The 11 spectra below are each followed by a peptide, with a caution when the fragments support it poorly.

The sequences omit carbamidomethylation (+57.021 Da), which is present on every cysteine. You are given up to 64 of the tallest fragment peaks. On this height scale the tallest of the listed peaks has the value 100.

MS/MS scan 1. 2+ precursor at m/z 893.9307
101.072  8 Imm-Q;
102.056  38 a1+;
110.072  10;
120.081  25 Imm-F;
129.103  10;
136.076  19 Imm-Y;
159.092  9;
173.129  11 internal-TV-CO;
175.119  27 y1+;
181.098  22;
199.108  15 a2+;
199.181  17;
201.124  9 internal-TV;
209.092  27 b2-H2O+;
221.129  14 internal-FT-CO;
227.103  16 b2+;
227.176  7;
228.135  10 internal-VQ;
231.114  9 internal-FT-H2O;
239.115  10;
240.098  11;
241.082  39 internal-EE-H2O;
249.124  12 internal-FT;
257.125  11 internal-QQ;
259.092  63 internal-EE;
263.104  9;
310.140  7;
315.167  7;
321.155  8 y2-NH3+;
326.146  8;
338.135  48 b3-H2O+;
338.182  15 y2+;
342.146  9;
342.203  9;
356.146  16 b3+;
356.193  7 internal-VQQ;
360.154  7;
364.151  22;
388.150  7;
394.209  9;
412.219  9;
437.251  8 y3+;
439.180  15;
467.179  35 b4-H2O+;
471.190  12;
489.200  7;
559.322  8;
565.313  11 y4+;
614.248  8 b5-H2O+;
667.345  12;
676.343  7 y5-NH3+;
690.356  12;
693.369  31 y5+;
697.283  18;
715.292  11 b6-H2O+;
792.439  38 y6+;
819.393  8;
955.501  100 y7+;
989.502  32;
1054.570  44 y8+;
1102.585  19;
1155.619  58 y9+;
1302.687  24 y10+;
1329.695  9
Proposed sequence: EPEEFTVYVQQVYR [0.99]

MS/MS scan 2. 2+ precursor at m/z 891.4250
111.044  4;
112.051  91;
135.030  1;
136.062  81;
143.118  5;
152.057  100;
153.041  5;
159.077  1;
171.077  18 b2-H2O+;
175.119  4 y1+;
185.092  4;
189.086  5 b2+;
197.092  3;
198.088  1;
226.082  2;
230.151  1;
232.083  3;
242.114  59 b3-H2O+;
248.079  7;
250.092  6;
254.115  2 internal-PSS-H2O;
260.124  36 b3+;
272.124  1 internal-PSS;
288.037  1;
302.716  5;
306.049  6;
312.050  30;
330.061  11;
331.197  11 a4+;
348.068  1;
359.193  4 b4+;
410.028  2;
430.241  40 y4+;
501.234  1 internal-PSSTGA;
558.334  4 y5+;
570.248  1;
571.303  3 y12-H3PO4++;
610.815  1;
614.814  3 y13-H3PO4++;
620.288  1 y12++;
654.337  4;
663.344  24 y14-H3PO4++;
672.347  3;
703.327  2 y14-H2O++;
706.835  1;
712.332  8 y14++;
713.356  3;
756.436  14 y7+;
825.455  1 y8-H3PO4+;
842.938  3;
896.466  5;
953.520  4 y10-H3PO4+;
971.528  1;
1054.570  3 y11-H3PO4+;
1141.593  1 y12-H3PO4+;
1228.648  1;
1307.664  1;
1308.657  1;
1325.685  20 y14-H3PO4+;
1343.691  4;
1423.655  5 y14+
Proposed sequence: TSAVPSSTGAS(ph)PTKPSAR [0.45] / TSAVPSST(ph)GASPTKPSAR [0.35] / TSAVPSS(ph)TGASPTKPSAR [0.20]
Same sequence; the site is what is uncertain.

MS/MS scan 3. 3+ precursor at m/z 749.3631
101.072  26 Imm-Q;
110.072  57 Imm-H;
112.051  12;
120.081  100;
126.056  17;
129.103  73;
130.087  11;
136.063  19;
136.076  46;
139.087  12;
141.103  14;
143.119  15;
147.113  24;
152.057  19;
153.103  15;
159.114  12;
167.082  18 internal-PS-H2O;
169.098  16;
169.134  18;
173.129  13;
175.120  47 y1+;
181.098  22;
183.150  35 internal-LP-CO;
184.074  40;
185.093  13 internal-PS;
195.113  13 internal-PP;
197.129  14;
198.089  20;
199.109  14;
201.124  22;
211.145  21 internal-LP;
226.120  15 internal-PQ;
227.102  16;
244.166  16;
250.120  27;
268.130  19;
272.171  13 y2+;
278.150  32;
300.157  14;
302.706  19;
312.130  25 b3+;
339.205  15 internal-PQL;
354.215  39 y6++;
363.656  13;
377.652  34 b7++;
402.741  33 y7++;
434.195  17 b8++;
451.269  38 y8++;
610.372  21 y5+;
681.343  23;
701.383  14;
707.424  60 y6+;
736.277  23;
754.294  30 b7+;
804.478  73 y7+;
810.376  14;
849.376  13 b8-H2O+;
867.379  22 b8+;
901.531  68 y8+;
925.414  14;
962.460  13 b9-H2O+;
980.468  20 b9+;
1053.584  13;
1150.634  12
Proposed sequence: SSHMSSHILPST(ph)PPPPQLPR [0.55] / SSHMSSHILPS(ph)TPPPPQLPR [0.45]
Same sequence; the site is what is uncertain.

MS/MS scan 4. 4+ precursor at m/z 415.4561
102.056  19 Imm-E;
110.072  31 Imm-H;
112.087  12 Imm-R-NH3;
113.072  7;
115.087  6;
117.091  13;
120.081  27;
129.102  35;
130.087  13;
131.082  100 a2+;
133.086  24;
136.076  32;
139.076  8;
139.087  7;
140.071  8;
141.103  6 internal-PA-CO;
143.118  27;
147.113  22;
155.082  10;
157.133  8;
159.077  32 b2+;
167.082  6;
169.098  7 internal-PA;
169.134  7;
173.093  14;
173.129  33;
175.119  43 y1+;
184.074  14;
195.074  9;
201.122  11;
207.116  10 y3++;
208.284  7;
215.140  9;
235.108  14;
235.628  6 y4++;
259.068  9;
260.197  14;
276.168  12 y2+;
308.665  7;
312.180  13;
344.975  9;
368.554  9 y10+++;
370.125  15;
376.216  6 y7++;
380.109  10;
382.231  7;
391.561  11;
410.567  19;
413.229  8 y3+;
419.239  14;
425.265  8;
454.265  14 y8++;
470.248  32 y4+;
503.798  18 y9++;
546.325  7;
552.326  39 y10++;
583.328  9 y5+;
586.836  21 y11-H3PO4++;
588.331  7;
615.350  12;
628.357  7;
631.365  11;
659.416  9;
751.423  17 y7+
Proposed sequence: SAETS(ph)PVRPALGHTR [0.95]

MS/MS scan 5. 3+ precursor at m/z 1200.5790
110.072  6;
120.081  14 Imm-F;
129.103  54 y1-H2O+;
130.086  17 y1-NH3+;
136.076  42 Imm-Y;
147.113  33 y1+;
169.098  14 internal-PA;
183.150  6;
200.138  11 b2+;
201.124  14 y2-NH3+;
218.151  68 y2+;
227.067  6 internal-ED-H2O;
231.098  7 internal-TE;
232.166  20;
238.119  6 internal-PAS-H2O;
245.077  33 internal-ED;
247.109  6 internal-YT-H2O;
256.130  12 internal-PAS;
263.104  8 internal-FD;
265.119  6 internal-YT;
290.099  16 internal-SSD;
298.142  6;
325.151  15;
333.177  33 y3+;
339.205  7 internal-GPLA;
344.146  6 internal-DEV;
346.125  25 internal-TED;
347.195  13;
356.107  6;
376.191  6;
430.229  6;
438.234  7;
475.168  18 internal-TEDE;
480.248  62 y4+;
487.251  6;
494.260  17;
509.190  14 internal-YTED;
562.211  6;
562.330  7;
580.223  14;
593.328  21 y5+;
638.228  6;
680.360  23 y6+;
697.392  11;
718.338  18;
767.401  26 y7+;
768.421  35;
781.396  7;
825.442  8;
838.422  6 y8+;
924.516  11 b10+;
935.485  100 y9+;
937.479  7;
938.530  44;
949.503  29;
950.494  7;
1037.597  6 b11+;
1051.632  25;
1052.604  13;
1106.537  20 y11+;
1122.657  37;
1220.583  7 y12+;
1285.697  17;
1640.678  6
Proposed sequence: KASEGPLAGILAYTEDEVVSSDM(ox)NGNPASSIFDAK [0.90]

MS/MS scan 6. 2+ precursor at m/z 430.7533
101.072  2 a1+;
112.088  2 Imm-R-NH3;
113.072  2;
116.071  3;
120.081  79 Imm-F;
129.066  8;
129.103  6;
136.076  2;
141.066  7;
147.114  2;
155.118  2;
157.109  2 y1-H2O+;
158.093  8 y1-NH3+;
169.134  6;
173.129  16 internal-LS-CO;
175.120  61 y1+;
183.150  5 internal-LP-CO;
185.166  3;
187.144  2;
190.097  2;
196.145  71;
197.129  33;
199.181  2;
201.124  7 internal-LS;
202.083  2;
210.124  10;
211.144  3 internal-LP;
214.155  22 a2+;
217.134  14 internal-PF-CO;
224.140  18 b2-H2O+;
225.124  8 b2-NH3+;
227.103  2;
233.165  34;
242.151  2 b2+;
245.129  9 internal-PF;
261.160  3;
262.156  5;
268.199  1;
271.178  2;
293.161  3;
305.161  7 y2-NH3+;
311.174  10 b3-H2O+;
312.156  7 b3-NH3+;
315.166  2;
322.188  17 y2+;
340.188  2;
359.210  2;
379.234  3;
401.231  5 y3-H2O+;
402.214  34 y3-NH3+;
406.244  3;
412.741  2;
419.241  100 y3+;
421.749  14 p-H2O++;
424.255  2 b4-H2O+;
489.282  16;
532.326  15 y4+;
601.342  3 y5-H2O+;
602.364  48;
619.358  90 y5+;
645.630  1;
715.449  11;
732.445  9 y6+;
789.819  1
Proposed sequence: QLSLPFR [0.99]

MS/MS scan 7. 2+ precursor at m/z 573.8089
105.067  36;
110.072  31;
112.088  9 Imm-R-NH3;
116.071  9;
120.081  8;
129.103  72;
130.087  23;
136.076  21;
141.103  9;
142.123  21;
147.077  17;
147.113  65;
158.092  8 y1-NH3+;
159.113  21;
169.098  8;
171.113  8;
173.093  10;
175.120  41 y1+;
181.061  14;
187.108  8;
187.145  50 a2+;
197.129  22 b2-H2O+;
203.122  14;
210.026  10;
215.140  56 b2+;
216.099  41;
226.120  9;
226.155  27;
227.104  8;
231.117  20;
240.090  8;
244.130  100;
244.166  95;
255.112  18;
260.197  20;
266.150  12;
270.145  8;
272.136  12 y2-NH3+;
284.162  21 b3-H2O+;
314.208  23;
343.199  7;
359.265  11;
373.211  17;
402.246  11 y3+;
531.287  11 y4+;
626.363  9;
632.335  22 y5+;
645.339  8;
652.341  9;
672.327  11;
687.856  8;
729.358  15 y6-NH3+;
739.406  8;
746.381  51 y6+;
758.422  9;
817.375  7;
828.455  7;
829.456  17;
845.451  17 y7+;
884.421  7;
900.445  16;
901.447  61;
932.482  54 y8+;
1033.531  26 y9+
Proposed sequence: ITSVNTELNR [0.99]

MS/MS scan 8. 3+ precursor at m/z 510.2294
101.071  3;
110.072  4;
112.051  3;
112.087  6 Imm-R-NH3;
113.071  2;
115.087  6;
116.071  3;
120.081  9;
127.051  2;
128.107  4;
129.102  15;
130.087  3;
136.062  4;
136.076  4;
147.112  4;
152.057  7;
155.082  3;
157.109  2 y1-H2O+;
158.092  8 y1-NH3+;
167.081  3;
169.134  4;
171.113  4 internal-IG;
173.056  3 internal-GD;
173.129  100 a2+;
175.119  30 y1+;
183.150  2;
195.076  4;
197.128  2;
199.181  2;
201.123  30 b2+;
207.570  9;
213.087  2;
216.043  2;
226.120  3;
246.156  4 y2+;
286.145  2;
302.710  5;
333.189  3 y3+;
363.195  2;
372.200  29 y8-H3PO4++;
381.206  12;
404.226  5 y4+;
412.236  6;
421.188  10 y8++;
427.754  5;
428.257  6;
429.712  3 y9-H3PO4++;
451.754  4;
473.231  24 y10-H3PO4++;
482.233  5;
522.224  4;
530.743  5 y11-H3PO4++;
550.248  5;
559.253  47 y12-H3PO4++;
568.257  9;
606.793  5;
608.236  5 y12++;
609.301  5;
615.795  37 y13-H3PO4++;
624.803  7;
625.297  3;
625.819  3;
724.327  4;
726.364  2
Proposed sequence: SLIGDSDGGRS(ph)ASAR [0.95]

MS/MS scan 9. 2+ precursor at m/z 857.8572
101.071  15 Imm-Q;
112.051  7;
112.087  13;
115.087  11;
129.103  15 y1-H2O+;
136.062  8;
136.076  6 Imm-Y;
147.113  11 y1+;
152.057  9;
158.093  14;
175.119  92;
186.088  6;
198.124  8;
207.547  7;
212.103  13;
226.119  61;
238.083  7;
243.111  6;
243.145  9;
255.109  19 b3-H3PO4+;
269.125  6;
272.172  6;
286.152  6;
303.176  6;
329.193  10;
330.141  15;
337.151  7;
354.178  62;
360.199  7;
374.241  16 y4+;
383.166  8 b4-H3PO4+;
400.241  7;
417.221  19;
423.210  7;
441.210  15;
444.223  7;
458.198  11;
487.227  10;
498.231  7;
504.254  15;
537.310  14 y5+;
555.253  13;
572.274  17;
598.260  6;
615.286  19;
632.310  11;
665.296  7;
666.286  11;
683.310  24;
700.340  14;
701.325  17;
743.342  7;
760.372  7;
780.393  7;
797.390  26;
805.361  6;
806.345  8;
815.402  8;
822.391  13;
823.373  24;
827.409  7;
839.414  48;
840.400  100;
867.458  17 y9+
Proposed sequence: NGT(ph)QTS(ph)VSSGVYGGLK [0.30] / NGTQT(ph)S(ph)VSSGVYGGLK [0.30] / NGT(ph)QT(ph)SVSSGVYGGLK [0.25]
Same sequence; the site is what is uncertain.

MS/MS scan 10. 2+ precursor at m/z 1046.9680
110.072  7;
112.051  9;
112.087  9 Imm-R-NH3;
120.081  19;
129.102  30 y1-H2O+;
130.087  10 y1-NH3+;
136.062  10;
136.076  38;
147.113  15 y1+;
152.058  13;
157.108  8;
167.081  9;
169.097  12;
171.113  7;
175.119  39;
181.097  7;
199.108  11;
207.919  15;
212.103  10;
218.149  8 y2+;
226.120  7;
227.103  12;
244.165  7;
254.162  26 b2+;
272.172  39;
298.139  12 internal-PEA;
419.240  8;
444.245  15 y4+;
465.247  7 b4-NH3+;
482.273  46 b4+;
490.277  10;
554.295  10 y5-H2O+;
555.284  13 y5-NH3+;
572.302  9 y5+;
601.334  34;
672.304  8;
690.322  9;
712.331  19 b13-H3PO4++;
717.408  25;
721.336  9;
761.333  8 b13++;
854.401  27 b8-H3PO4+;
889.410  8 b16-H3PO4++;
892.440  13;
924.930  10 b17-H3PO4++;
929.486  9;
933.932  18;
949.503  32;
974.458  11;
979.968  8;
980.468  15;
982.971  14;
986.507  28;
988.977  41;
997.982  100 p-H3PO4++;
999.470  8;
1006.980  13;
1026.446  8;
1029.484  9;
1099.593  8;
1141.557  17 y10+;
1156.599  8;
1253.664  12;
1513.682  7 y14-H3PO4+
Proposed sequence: RPLDESSS(ph)PSRNDQPEAK [0.60] / RPLDES(ph)SSPSRNDQPEAK [0.15] / RPLDESS(ph)SPSRNDQPEAK [0.10]
Same sequence; the site is what is uncertain.

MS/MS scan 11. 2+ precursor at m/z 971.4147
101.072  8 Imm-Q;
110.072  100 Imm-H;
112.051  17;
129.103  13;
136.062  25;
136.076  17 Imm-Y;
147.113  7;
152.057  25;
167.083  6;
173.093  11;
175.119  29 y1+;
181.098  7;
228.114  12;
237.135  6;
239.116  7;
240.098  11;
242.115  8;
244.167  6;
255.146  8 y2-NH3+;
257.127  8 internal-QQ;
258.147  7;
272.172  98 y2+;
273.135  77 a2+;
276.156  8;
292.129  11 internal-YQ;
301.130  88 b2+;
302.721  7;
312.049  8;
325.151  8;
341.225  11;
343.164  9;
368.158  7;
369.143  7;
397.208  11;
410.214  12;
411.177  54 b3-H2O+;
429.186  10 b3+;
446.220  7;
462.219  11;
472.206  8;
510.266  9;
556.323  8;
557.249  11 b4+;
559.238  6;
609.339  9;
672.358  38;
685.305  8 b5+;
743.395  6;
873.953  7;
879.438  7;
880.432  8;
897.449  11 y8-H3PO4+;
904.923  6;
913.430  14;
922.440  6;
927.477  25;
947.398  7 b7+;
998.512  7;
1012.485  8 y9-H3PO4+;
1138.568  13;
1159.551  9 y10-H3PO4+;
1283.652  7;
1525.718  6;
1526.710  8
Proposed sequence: HYQQQFDQNLNSS(ph)PR [0.95] / HYQQQFDQNLNS(ph)SPR [0.05]
Same sequence; the site is what is uncertain.

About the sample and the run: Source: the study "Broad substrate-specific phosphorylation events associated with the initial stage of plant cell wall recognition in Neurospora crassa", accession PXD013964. Material from Neurospora crassa was analysed. The proteins underwent trypsin digestion. Note that the instrument was Q Exactive.